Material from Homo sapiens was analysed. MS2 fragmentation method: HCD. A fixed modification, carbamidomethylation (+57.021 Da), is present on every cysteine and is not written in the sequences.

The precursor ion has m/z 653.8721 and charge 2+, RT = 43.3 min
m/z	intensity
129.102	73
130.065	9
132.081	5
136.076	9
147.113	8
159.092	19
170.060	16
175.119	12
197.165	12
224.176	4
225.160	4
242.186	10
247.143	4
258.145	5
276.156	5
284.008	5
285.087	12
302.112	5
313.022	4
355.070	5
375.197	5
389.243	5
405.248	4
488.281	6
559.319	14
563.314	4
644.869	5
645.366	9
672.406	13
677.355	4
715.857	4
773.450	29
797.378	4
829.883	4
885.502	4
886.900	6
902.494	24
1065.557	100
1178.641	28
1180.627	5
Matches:
  KIYETLALAER (prob. 99%)
PTMs: none | Molecular formula: C59H99N15O18 | Mass error: +0.3 ppm | Bond coverage: 9 of 10 | From protein: Lariat debranching enzyme (DBR1, Q9UK59) | Precursor neutral mass: 1305.730 Da | Residues whose order the peaks leave open: A9-E10
Marked peaks:
136.08,immonium Y
175.12,y1
224.18,b2-H2O
225.16,b2-NH3
242.19,b2
375.20,y3
405.25,b3
488.28,y4
559.32,y5
644.87,p-H2O²⁺
672.41,y6
773.45,y7
902.49,y8
1065.56,y9
1178.64,y10